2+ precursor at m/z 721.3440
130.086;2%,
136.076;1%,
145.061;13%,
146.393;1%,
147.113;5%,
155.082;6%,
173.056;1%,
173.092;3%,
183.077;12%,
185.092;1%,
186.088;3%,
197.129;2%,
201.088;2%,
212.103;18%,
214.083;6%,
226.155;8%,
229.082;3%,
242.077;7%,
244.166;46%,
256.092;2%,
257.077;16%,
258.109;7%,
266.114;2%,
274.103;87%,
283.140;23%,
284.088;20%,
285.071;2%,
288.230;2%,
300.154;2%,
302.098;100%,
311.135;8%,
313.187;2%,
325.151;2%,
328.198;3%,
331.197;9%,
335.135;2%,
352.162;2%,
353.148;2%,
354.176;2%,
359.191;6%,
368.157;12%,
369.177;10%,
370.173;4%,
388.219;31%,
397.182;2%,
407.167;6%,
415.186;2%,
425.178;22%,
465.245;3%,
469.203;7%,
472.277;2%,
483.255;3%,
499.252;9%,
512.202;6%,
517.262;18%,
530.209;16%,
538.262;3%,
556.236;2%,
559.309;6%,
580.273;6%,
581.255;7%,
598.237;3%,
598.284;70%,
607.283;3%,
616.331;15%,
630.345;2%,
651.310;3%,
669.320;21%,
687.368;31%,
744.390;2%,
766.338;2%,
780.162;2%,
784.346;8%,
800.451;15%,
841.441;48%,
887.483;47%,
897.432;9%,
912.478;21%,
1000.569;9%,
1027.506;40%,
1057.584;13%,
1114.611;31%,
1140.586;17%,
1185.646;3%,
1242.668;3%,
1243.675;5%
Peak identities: 147.11: y1 +K, 244.17: y2 +P, 359.19: y3 +D, 472.28: y4 +L, 559.31: y5 +S, 630.35: y6 +A, 744.39: y7 +N, 841.44: y8 +P, 912.48: y9 +A, 1027.51: y10 +D, 1140.59: y11 +I, 173.06: b1 +(cam)-D, 302.10: b2 +E, 415.19: b3 +I, 530.21: b4 +D, 130.09: y1-NH3, 226.16: y2-H2O, 284.09: b2-H2O, 512.20: b4-H2O, 145.06: a1, 274.10: a2, 186.09: int(NA), 212.10: int(PN), 283.14: int(APN), 300.15: int(IDA), 354.18: int(APNA), 370.17: int(PNAS), 483.26: int(PNASL), 598.28: int(PNASLD)
Best match: (cam)-DEIDAPNASLDPK
Chance of being right: 0.45
Other possibilities: D(cam)EIDAPNASLDPK (0.25); DE(cam)IDAPNASLDPK (0.15)
Protein match: Titin (Ttn, A2ASS6) | Location: 26489-26501 | Organism: Mus musculus

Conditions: Species: Mus musculus. Sample details: material: soleus muscle fiber sarcoplasm, laser-microdissected; extract: tryptic digest. Protein digestion was performed with trypsin. Source instrument: Q Exactive.